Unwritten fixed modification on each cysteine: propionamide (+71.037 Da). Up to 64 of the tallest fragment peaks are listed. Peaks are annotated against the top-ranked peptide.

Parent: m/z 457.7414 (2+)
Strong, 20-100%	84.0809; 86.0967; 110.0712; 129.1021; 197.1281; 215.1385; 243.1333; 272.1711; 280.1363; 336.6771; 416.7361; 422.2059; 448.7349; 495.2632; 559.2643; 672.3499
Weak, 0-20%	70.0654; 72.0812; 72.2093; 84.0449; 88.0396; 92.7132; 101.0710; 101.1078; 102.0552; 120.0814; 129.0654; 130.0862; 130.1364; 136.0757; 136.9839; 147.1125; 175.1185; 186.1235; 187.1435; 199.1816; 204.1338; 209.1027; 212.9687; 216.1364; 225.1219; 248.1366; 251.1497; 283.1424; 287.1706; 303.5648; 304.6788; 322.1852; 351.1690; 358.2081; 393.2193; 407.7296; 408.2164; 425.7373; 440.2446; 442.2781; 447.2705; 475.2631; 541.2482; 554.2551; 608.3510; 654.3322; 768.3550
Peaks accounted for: 147.11 y1 +K, 204.13 y2 +G, 351.17 y3 +M[Oxidation], 422.21 y4 +A, 559.26 y5 +H, 280.14 y5²⁺, 672.35 y6 +L, 336.68 y6²⁺, 393.22 y7²⁺ +I, 243.13 b2 +EI, 129.10 y1-H2O, 130.09 y1-NH3, 186.12 y2-H2O, 287.17 y3-CH4SO, 358.21 y4-CH4SO, 495.26 y5-CH4SO, 248.14 y5-CH4SO²⁺, 608.35 y6-CH4SO, 304.68 y6-CH4SO²⁺, 225.12 b2-H2O, 475.26 b4-H2O, 102.06 a1, 215.14 a2, 448.73 p-H2O²⁺, 209.10 internal-HA, 251.15 internal-LH, 322.19 internal-LHA, 84.04 imm(E-H2O), 84.08 imm(K-NH3), 86.10 imm(L/I), 101.11 imm(K), 110.07 imm(H)
Top candidate: EILHAM[Oxidation]GK
Confidence in the match: near certain
Alternative assignments: -
Modifications: oxidation on M6
Formula: C39H67N11O12S
Calculated mass: 913.4691 Da
Mass error: -1.0 ppm
Matched intensity: 71%
Organism: Bos taurus

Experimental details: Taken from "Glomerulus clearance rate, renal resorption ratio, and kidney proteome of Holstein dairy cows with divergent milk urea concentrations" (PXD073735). This sample is of Bos taurus origin. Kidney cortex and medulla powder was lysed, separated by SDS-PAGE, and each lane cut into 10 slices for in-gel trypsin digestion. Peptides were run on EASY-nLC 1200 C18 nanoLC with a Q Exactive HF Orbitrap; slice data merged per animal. Experimental condition: strain: German Holstein; material: kidney cortex and medulla; medium: total mixed ration, 15% crude protein. Digestion: trypsin. The mass spectrometer used for acquisition was Q Exactive HF.